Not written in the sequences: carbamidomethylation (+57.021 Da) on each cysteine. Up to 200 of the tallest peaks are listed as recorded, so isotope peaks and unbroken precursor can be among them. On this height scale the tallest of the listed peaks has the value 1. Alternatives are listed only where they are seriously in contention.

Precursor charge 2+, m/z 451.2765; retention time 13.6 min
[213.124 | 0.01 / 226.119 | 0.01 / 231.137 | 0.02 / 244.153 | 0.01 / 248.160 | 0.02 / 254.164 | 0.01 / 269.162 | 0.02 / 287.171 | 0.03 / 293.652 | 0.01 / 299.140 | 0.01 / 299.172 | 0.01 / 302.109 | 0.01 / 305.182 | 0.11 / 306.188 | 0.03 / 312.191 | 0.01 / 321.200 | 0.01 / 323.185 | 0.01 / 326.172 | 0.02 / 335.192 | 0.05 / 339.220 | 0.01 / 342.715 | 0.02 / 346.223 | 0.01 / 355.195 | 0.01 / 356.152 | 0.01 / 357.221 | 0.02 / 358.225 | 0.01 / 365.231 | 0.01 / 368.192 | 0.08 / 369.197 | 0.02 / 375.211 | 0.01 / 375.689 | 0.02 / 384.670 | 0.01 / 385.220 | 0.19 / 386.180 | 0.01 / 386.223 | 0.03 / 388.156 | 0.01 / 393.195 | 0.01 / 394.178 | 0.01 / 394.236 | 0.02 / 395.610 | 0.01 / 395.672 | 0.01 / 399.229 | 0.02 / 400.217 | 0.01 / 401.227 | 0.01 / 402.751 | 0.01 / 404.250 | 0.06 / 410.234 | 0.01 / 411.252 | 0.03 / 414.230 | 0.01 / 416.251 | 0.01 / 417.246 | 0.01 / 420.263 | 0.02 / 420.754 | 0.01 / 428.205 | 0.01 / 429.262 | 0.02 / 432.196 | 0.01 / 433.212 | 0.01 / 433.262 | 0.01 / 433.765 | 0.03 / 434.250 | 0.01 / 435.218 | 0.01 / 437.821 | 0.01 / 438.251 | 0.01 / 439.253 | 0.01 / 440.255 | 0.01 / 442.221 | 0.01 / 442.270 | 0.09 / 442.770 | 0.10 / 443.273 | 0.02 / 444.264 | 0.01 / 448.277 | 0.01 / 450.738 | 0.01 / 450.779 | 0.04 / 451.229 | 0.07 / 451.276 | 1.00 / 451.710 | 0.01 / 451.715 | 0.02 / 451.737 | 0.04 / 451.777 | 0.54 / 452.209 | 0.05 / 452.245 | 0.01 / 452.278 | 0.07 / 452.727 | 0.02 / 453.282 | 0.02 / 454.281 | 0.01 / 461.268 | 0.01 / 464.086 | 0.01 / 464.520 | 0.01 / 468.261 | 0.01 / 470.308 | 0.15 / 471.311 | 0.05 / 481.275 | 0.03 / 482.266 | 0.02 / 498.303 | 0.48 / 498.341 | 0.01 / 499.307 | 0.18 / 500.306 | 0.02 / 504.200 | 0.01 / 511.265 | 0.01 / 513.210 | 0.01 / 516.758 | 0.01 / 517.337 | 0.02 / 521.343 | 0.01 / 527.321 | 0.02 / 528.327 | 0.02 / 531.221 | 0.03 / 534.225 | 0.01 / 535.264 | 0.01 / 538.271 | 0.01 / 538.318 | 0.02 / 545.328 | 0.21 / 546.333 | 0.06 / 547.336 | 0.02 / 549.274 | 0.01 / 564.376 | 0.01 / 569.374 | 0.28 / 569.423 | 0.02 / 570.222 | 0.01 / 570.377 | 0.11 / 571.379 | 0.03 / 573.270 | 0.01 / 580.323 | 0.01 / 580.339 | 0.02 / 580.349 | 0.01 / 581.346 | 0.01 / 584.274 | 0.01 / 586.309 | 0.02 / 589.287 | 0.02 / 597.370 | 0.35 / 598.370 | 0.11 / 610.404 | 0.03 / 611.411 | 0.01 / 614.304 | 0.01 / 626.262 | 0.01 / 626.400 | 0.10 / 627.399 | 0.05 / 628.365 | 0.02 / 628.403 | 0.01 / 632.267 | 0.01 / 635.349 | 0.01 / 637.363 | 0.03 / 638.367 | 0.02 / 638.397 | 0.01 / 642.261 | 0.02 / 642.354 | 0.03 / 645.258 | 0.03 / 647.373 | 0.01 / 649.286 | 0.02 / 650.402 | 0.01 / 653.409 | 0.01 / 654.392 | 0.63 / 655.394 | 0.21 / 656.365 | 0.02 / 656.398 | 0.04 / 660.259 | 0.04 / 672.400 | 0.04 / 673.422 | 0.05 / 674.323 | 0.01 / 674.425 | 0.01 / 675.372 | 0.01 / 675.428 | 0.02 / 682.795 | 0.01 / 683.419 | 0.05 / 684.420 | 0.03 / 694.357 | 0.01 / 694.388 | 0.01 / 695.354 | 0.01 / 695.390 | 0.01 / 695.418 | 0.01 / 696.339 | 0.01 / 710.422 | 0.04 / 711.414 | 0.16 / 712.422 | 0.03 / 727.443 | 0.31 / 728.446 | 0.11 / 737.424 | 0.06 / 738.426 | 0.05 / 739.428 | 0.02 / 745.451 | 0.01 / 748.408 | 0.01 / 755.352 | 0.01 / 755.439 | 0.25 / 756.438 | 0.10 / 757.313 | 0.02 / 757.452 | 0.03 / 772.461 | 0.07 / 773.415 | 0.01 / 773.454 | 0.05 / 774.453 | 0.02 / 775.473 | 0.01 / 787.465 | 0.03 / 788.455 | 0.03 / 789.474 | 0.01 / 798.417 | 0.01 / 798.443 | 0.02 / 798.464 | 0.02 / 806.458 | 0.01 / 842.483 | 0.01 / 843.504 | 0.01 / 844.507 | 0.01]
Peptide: RVELVGTK (0.99)
PTMs: none; Molecular formula: C39H72N12O12; Mass error: -0.9 ppm; Matched intensity: 61%; Cleavages seen: 6 of 7; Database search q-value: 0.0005; Measured neutral mass: 900.538 Da
What each peak is: 231.137 y2-NH3, 248.160 y2, 287.171 y3-H2O, 305.182 y3, 306.188 y3 isotope, 357.221 a3, 368.192 b3-NH3, 369.197 b3-NH3 isotope, 385.220 b3, 386.223 b3 isotope, 404.250 y4, 442.270 precursor-H2O^2+, 442.770 precursor-H2O^2+ isotope, 443.273 precursor-H2O^2+ 2nd isotope, 451.276 precursor^2+, 470.308 a4, 471.311 a4 isotope, 481.275 b4-NH3, 498.303 b4, 499.307 b4 isotope, 500.306 b4 2nd isotope, 517.337 y5, 569.374 a5, 570.377 a5 isotope, 571.379 a5 2nd isotope, 580.349 b5-NH3, 597.370 b5, 598.370 b5 isotope, 626.400 a6, 627.399 a6 isotope, 628.365 y6-H2O, 628.403 a6 2nd isotope, 637.363 b6-NH3, 638.367 b6-NH3 isotope, 654.392 b6, 655.394 b6 isotope, 656.398 b6 2nd isotope, 727.443 a7, 728.446 a7 isotope, 737.424 b7-H2O, 738.426 b7-H2O isotope, 739.428 b7-H2O 2nd isotope, 745.451 y7, 755.439 b7, 756.438 b7 isotope

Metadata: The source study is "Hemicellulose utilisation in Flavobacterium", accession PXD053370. The sample under study is from Flavobacterium sp. F52. Sample conditions: strain: DSM2064 (UW101); material: whole cells; medium: minimal A medium with glucose. Proteolysis was carried out with trypsin. Run on Orbitrap Fusion.